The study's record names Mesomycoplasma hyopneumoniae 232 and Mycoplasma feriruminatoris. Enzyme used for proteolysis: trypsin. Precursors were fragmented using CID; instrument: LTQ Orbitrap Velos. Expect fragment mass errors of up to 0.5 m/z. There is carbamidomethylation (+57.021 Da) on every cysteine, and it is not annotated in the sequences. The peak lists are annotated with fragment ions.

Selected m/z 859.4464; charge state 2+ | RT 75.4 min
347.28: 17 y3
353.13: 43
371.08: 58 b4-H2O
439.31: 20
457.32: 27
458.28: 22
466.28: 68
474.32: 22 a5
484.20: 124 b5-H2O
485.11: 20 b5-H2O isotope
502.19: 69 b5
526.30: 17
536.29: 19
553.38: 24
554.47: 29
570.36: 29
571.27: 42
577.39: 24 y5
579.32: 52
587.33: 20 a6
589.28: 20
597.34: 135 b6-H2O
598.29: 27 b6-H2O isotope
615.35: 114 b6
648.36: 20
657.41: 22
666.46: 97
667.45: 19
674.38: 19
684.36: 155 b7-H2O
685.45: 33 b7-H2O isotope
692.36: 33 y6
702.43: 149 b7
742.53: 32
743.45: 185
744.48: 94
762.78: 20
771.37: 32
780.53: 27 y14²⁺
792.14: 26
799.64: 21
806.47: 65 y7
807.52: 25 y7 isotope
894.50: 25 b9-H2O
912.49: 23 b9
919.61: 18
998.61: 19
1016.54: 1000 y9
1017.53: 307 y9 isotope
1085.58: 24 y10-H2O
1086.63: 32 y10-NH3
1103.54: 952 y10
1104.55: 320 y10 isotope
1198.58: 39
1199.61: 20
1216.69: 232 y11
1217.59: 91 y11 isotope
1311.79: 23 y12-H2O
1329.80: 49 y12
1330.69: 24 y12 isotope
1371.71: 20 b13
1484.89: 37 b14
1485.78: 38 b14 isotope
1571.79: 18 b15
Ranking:
1. SATELLSPINDTELSK (confident, 99%)
Chemical formula: C73H124N18O29; Mass error: +0.1 ppm; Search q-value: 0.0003; Protein: P110 membrane protein (p110, Q600G1); Position in protein: 47-62; Species: Mesomycoplasma hyopneumoniae; Measured neutral mass: 1716.878 Da; Stretches of unproven order: S1-A2, T3-E4, P8-I9, T12-E13